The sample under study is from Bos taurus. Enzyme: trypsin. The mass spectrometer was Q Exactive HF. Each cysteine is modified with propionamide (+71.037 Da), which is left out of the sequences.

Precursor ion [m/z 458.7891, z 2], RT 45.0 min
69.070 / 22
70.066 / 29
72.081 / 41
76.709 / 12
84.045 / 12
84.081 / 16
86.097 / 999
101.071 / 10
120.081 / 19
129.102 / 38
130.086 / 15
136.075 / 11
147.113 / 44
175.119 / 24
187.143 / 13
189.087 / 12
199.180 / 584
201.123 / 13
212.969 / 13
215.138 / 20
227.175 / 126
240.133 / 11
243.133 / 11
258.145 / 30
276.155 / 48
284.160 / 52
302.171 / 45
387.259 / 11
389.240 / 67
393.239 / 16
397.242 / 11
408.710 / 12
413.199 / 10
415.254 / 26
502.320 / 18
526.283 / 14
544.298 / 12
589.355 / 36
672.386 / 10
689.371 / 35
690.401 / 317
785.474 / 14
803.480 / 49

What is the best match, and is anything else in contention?
IITSILEK, 0.98

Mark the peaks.
| m/z | ion |
|---|---|
| 84.045 | imm. E-H2O |
| 84.081 | imm. K-NH3 |
| 86.097 | imm. L/I |
| 129.102 | y1-H2O |
| 130.086 | y1-NH3 |
| 147.113 | y1 |
| 187.143 | internal-IT-CO |
| 189.087 | internal-TS |
| 199.180 | a2 |
| 201.123 | internal-SI |
| 215.138 | internal-IT |
| 227.175 | b2 |
| 243.133 | internal-LE |
| 258.145 | y2-H2O |
| 276.155 | y2 |
| 284.160 | internal-ITS-H2O |
| 302.171 | internal-ITS |
| 387.259 | a4 |
| 389.240 | y3 |
| 393.239 | y7-H2O++ |
| 397.242 | b4-H2O |
| 415.254 | b4 |
| 502.320 | y4 |
| 589.355 | y5 |
| 672.386 | y6-H2O |
| 690.401 | y6 |
| 785.474 | y7-H2O |
| 803.480 | y7 |

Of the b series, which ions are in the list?
b2 and b4.

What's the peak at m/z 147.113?
m/z 147.113 is identified as y1, representing the last residue (K), charge 1+.

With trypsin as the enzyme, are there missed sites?
Count: 0.

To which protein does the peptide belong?
Peroxisomal bifunctional enzyme (EHHADH, A0AAA9SND8), residues 339 to 346 (other genes whose proteins hold it: 1).